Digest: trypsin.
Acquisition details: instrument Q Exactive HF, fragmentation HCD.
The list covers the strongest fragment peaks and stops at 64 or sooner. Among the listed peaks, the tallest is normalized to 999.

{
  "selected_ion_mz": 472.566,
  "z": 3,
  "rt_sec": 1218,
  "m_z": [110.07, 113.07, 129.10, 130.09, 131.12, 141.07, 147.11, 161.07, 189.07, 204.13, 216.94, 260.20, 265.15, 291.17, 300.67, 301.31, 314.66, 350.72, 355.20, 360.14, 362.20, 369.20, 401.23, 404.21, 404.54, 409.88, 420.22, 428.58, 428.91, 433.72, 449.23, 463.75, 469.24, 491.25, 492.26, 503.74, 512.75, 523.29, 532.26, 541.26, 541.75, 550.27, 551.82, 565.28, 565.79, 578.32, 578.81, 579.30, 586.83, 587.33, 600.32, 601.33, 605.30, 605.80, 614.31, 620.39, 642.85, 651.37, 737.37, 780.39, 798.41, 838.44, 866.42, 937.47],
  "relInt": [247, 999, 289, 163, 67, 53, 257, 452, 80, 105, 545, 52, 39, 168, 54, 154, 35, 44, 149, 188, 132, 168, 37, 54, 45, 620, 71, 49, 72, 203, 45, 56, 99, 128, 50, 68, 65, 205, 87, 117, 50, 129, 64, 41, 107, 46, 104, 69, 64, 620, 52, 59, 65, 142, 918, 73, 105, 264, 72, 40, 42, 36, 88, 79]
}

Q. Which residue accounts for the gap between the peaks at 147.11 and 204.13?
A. The step is 57.02; glycine (G) has residue mass 57.02 and matches it.

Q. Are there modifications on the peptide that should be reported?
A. The answer is no.

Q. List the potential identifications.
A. GMPFRQAHEASGK
Reliability: 0.99

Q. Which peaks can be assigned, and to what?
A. 147.11 y1, 204.13 y2, 291.17 y3, 362.20 y4, 491.25 y5, 314.66 y6^2+, 492.26 y9^2+, 565.79 y10^2+, 614.31 y11^2+, 409.88 y11^3+, 189.07 b2, 129.10 y1-18, 130.09 y1-17, 605.80 y11-17^2+, 161.07 a2, 110.07 imm(H)